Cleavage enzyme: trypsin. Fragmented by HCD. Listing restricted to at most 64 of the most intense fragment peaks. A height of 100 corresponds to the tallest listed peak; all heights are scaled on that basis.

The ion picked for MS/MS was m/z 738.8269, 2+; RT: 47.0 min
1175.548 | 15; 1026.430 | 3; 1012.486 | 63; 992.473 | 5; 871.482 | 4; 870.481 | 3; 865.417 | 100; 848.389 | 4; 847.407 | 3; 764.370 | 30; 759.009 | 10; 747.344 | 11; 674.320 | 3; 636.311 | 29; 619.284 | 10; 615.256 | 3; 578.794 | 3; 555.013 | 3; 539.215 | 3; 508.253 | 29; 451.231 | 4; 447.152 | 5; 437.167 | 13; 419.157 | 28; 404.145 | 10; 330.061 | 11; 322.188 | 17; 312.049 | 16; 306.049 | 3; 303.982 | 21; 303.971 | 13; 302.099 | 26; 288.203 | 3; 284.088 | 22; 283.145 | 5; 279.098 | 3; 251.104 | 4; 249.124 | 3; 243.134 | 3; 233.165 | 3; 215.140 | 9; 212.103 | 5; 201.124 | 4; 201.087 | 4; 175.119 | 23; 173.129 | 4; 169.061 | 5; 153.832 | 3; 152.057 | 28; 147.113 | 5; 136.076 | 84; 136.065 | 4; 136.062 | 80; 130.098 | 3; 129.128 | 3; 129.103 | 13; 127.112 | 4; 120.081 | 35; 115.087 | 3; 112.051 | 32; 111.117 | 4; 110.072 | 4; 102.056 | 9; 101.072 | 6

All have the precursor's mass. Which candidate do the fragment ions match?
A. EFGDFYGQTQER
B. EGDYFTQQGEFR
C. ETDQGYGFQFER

EGDYFTQQGEFR, labeled B. The counts of b and y ions that match are 1 for A, 10 for B and 3 for C.

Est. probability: 0.99
Marked peaks: 865.417 (y7); 136.076 (immonium Y); 1012.486 (y8); 120.081 (immonium F); 764.370 (y6); 508.253 (y4); 636.311 (y5); 302.099 (b3); 175.119 (y1); 284.088 (b3-H2O); 322.188 (y2); 1175.548 (y9); 747.344 (y6-NH3); 619.284 (y5-NH3); 102.056 (a1); 101.072 (immonium Q); 447.152 (b4-H2O); 169.061 (b2-H2O); 848.389 (y7-NH3); 451.231 (y3); 251.104 (internal DY-CO); 249.124 (internal FT); 847.407 (y7-H2O); 279.098 (internal DY)